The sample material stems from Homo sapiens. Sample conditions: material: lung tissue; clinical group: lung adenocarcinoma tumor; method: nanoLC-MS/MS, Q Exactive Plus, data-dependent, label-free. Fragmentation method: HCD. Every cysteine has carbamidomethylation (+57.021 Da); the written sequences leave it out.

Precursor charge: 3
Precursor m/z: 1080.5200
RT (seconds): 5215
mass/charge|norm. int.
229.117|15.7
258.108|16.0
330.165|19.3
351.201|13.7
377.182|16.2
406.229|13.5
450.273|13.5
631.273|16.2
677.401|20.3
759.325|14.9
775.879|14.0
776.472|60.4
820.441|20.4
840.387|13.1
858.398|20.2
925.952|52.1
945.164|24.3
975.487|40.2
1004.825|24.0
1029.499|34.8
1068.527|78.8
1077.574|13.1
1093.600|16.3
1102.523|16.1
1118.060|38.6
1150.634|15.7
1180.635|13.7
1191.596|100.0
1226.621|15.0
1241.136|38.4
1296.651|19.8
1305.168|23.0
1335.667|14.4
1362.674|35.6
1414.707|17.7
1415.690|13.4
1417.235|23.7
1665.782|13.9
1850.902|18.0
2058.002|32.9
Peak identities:
229.117,b2
330.165,b3
406.229,y4
631.273,b5
759.325,b6
775.879,y14 2+
820.441,y8
840.387,b7-H2O
858.398,b7
925.952,y17 2+
975.487,y18 2+
1068.527,y19 2+
1077.574,y10
1118.060,y20 2+
1191.596,y21 2+
1241.136,y22 2+
1296.651,y23-NH3 2+
1305.168,y23 2+
1335.667,y12
1362.674,y24 2+
1665.782,y15
1850.902,y17
Matches: {"LDTWDQVFVWVGKDSQEEEKTEALTSAK": "fairly confident, 90%"}
Molecular formula: C144H219N35O50
Calculated monoisotopic mass: 3238.5670 Da
Bonds covered: 16 of 27
From protein: Gelsolin (GSN, P06396)
Species: Homo sapiens
Observed mass: 3238.538 Da
Likely also present: EAGFPPGVVNIVPGYGPTAGAAISSHMDIDKVA, 3+, precursor 1079.87. Ions: b3 258.108, y10 1102.523, b12 1180.635, y14 1414.707, y21 2058.002